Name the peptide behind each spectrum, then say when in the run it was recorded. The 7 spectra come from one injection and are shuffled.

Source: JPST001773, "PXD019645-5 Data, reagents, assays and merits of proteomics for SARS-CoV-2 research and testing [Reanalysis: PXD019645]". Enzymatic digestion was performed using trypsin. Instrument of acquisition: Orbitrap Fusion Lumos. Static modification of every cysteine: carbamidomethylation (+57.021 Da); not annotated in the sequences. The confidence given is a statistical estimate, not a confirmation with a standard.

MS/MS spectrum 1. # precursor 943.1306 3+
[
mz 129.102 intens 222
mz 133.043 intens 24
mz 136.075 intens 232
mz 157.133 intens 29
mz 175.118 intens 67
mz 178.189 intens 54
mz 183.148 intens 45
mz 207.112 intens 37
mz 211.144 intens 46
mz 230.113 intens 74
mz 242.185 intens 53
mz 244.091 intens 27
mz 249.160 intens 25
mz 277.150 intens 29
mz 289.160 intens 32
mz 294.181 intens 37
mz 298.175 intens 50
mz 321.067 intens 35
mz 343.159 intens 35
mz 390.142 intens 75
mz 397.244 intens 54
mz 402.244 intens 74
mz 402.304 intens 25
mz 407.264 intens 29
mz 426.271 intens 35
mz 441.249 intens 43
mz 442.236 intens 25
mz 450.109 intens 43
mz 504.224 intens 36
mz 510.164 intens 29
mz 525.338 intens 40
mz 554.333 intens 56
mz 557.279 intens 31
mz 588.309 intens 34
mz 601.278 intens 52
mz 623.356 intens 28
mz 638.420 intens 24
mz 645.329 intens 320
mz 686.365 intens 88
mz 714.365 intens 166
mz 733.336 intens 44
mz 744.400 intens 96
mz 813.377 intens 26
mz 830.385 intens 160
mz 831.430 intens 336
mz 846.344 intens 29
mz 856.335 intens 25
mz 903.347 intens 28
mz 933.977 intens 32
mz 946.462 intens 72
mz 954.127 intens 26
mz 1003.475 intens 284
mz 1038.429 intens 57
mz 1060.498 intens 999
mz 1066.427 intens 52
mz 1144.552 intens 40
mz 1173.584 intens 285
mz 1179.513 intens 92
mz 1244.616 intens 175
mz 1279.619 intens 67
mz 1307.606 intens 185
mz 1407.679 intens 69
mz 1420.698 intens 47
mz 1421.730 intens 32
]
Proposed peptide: IKPSLVCCEGYIYAIGGDSVGGELNR
How sure: 98%
Peak labels:
* 1060.498 = y11
* 831.430 = y8
* 645.329 = y6
* 1173.584 = y12
* 1003.475 = y10
* 136.075 = Imm-Y
* 1307.606 = b11
* 1244.616 = y13
* 830.385 = y23^3
* 744.400 = y7
* 402.244 = y3
* 946.462 = y9
* 1407.679 = y14
* 175.118 = y1
* 1279.619 = a11
* 397.244 = int(PSLV)
* 242.185 = b2
* 298.175 = int(PSL)
* 1420.698 = b12
* 450.109 = int(CCE)
* 1144.552 = b10
* 343.159 = int(IGGD)
* 321.067 = int(CC)
* 426.271 = b4
* 588.309 = y5
* 289.160 = y2
* 510.164 = int(CEGY)
* 244.091 = int(GGE)
* 133.043 = Imm-C(cam)
* 638.420 = b6
Eluted at 12.7 min

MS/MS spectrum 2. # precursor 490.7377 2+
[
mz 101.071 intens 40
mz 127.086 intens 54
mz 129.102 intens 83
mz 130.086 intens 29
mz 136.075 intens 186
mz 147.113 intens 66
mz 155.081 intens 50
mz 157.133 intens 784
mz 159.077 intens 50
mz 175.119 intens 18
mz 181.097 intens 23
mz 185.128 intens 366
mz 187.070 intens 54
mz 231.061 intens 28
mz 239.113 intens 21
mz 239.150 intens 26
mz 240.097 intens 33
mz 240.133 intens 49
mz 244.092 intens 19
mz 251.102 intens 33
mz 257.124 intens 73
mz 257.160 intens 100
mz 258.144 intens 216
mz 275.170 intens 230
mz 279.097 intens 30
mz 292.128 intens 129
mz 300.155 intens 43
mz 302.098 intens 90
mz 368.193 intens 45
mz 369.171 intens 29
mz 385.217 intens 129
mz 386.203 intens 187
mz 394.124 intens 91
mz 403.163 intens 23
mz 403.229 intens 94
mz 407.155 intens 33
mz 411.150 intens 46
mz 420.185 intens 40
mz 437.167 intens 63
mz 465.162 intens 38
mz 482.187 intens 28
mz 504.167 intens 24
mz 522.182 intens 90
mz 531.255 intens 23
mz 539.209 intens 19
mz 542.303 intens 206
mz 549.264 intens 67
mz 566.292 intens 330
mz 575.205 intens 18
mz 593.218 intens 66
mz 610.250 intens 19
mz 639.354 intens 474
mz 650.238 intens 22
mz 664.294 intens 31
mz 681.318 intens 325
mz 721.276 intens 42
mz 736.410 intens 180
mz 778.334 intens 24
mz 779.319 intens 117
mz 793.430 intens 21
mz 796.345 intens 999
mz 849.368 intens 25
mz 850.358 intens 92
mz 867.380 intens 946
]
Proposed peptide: LADDYQQK
How sure: 99%
Peak labels:
* 796.345 = y6
* 867.380 = y7
* 157.133 = a2
* 185.128 = b2
* 566.292 = y4
* 681.318 = y5
* 275.170 = y2
* 258.144 = y2-17
* 386.203 = y3-17
* 136.075 = Imm-Y
* 292.128 = int(YQ)
* 385.217 = y3-18
* 779.319 = y6-17
* 257.160 = y2-18
* 403.229 = y3
* 850.358 = y7-17
* 394.124 = int(DDY)
* 522.182 = int(DDYQ)
* 302.098 = int(ADD)
* 129.102 = y1-18
* 257.124 = int(QQ)
* 549.264 = y4-17
* 147.113 = y1
* 187.070 = int(AD)
* 159.077 = int(AD-28)
* 300.155 = b3
* 101.071 = Imm-Q
* 420.185 = int(YQQ)
* 465.162 = int(ADDY)
* 251.102 = int(DY-28)
* 407.155 = int(DYQ)
* 664.294 = y5-17
* 279.097 = int(DY)
* 130.086 = y1-17
* 231.061 = int(DD)
* 849.368 = y7-18
* 778.334 = y6-18
Eluted at 3.7 min

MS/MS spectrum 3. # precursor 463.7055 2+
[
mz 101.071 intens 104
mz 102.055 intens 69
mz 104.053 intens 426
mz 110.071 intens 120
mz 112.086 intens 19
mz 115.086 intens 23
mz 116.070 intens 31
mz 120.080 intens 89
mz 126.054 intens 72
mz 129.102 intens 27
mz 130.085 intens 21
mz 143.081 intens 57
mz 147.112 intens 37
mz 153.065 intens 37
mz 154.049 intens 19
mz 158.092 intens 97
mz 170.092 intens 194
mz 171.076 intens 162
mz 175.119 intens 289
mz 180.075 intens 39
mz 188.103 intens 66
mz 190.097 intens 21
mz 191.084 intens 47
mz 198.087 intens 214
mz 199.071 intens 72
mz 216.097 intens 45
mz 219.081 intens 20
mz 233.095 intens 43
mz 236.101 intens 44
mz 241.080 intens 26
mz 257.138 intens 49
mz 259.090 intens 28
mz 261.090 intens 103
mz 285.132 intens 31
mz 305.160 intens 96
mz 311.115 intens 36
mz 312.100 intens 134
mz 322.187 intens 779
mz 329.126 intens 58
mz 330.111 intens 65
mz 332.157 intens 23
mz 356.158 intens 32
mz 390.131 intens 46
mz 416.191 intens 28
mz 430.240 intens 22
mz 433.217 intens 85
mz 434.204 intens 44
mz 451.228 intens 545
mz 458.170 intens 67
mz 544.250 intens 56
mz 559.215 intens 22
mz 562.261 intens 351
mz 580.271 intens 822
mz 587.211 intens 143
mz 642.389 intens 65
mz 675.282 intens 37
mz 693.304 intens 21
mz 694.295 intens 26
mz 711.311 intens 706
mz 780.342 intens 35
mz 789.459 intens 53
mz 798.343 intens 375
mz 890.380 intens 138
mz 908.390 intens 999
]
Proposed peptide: QSMEEFR
How sure: 99%
Peak labels:
* 580.271 = y4
* 322.187 = y2
* 711.311 = y5
* 451.228 = y3
* 104.053 = Imm-M
* 798.343 = y6
* 562.261 = y4-18
* 175.119 = y1
* 198.087 = b2-18
* 587.211 = b5-18
* 101.071 = a1
* 261.090 = int(ME)
* 158.092 = y1-17
* 305.160 = y2-17
* 120.080 = Imm-F
* 433.217 = y3-18
* 199.071 = b2-17
* 102.055 = Imm-E
* 458.170 = b4-18
* 188.103 = a2
* 330.111 = b3-17
* 329.126 = b3-18
* 191.084 = int(SM-28)
* 390.131 = int(MEE)
* 216.097 = b2
* 434.204 = y3-17
* 233.095 = int(ME-28)
* 356.158 = y5^2
* 259.090 = int(EE)
* 241.080 = int(EE-18)
* 693.304 = y5-18
* 219.081 = int(SM)
* 112.086 = Imm-R-17
Eluted at 5.5 min

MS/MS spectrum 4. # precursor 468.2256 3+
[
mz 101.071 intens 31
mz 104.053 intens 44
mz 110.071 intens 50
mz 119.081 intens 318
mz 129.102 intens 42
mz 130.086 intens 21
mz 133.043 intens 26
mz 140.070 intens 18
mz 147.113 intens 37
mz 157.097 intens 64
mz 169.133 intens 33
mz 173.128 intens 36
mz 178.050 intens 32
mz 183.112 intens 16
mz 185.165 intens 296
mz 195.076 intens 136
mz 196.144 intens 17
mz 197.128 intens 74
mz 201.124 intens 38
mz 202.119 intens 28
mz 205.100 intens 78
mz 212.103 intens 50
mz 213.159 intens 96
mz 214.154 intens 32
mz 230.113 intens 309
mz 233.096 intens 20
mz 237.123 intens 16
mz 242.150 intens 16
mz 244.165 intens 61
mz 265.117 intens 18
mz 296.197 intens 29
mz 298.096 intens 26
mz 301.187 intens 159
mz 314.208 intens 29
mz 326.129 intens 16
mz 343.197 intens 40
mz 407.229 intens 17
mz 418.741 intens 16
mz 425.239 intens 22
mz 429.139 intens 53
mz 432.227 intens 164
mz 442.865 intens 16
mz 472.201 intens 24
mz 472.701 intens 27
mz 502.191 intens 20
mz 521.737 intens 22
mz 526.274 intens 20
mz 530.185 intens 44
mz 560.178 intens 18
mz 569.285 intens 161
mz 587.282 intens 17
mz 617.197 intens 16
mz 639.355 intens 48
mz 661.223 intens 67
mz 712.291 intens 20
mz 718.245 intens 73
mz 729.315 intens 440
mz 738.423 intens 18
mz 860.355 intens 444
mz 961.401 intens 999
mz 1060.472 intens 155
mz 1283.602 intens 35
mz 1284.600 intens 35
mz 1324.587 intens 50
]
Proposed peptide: TQLVTMCHMGPK
How sure: 99%
Peak labels:
* 961.401 = y8
* 860.355 = y7
* 729.315 = y6
* 230.113 = b2
* 185.165 = int(LV-28)
* 432.227 = y4
* 569.285 = y5
* 301.187 = y3
* 1060.472 = y9
* 213.159 = int(LV)
* 205.100 = int(TM-28)
* 244.165 = y2
* 429.139 = int(MCH)
* 110.071 = Imm-H
* 212.103 = b2-18
* 104.053 = Imm-M
* 530.185 = int(TMCH)
* 129.102 = y1-18
* 343.197 = b3
* 201.124 = int(VT)
* 147.113 = y1
* 173.128 = int(VT-28)
* 1284.600 = y11-18 M+1
* 1283.602 = y11-18
* 214.154 = int(QL-28)
* 101.071 = Imm-Q
* 296.197 = int(LVT-18)
* 314.208 = int(LVT)
* 202.119 = a2
* 472.701 = y8-18^2 M+1
* 298.096 = int(CH)
* 133.043 = Imm-C(cam)
* 472.201 = y8-18^2
* 425.239 = b4-17
* 521.737 = y9-18^2
* 130.086 = y1-17
* 712.291 = y6-17
* 233.096 = int(TM)
* 560.178 = int(MCHM)
* 587.282 = y10^2
* 326.129 = int(HMG)
* 242.150 = int(QL)
* 183.112 = int(VT-18)
Eluted at 6.8 min

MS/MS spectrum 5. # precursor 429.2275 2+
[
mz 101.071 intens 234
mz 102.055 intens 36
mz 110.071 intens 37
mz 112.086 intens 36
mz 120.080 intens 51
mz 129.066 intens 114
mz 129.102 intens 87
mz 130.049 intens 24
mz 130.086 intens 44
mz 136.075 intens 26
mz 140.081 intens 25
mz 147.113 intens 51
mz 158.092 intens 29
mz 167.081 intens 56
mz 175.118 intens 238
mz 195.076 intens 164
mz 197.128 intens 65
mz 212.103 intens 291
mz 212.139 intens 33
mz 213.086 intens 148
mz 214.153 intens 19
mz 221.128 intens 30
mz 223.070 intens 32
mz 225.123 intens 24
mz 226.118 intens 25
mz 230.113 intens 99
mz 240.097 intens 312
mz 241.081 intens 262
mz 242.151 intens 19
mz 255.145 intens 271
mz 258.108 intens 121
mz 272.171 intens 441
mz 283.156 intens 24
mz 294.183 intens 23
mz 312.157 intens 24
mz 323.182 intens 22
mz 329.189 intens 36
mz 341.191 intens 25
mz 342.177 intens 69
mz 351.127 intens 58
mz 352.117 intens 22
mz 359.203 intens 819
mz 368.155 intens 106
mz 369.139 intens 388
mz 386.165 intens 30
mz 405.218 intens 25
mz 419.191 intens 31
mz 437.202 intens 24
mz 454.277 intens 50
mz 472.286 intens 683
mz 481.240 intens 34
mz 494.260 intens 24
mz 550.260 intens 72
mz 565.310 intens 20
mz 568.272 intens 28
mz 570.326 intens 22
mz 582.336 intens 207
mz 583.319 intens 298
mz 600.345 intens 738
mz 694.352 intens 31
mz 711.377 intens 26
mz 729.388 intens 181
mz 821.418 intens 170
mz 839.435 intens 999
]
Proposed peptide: QEQLSPR
How sure: 99%
Peak labels:
* 359.203 = y3
* 600.345 = y5
* 472.286 = y4
* 272.171 = y2
* 369.139 = b3-17
* 240.097 = b2-18
* 583.319 = y5-17
* 255.145 = y2-17
* 241.081 = b2-17
* 175.118 = y1
* 101.071 = a1
* 582.336 = y5-18
* 729.388 = y6
* 258.108 = b2
* 368.155 = b3-18
* 230.113 = a2
* 342.177 = y3-17
* 454.277 = y4-18
* 112.086 = Imm-R-17
* 102.055 = Imm-E
* 481.240 = b4-18
* 386.165 = b3
* 158.092 = y1-17
* 568.272 = b5-18
* 711.377 = y6-18
* 341.191 = y3-18
* 242.151 = int(QL)
* 214.153 = int(QL-28)
Eluted at 3.4 min

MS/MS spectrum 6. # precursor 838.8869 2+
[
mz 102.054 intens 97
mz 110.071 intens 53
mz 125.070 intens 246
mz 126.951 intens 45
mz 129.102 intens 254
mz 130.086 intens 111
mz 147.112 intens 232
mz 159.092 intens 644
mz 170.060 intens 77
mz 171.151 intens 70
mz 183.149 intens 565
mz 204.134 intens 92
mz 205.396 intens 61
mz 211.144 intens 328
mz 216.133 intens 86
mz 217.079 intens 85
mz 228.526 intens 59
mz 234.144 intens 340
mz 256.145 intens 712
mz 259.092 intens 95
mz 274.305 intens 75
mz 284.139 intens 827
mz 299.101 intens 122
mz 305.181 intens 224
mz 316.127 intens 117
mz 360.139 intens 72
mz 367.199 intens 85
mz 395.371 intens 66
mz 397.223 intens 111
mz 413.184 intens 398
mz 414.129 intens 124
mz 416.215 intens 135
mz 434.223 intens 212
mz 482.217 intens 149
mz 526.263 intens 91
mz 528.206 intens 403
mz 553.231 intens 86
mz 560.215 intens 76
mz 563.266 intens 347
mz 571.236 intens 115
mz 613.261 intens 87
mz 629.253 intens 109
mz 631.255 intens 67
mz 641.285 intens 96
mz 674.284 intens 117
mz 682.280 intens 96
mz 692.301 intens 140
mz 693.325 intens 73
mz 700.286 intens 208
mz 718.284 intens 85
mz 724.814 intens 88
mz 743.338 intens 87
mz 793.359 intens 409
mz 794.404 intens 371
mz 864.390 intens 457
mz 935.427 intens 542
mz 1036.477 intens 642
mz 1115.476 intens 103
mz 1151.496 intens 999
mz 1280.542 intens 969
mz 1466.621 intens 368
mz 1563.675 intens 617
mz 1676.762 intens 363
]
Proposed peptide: LPWEDTAATEEEASK
How sure: 99%
Peak labels:
* 1151.496 = y11
* 1280.542 = y12
* 284.139 = int(PW)
* 256.145 = int(PW-28)
* 159.092 = Imm-W
* 1036.477 = y10
* 1563.675 = y14
* 183.149 = a2
* 935.427 = y9
* 864.390 = y8
* 793.359 = y7
* 528.206 = int(PWED)
* 1466.621 = y13
* 1676.762 = precursor
* 563.266 = y5
* 234.144 = y2
* 211.144 = b2
* 129.102 = y1-18
* 147.112 = y1
* 305.181 = y3
* 434.223 = y4
* 700.286 = int(PWEDTA)
* 692.301 = y6
* 416.215 = y4-18
* 316.127 = int(WE)
* 130.086 = y1-17
* 397.223 = b3
* 629.253 = int(PWEDT)
* 102.054 = Imm-E
* 641.285 = b5
* 259.092 = int(EE)
* 526.263 = b4
* 724.814 = y13-18^2
* 216.133 = y2-18
* 217.079 = int(DT)
* 360.139 = int(TEE)
Eluted at 9.5 min

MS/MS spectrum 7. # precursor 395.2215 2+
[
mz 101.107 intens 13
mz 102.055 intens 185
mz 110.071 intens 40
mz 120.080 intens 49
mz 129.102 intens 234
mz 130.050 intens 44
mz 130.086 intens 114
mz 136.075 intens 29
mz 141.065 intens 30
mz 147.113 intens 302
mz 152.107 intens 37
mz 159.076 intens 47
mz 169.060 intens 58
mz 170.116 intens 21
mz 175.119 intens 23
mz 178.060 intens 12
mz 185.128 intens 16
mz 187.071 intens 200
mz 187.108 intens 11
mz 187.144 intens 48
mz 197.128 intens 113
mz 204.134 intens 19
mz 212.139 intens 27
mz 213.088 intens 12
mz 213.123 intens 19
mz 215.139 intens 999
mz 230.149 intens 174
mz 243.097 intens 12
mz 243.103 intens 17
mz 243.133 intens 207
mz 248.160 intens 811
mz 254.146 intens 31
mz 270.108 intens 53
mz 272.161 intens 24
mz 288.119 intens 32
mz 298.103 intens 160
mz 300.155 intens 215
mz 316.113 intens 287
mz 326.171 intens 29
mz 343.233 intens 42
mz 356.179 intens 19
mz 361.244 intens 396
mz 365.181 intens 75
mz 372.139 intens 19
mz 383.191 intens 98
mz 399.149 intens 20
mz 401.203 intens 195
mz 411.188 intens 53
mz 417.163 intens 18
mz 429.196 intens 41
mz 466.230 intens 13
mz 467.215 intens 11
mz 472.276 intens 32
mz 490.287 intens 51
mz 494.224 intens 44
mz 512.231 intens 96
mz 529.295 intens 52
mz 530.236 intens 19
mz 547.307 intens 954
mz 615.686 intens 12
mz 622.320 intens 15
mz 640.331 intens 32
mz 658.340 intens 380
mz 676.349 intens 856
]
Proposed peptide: LEGELTK
How sure: 99%
Peak labels:
* 215.139 = a2
* 547.307 = y5
* 676.349 = y6
* 248.160 = y2
* 361.244 = y3
* 658.340 = y6-18
* 147.113 = y1
* 316.113 = int(EGE)
* 129.102 = y1-18
* 300.155 = b3
* 243.133 = b2
* 187.071 = int(EG)
* 401.203 = a4
* 102.055 = Imm-E
* 230.149 = y2-18
* 298.103 = int(EGE-18)
* 130.086 = y1-17
* 169.060 = int(EG-18)
* 411.188 = b4-18
* 529.295 = y5-18
* 490.287 = y4
* 159.076 = int(EG-28)
* 343.233 = y3-18
* 429.196 = b4
* 472.276 = y4-18
* 272.161 = a3
* 101.107 = Imm-K
Eluted at 4.3 min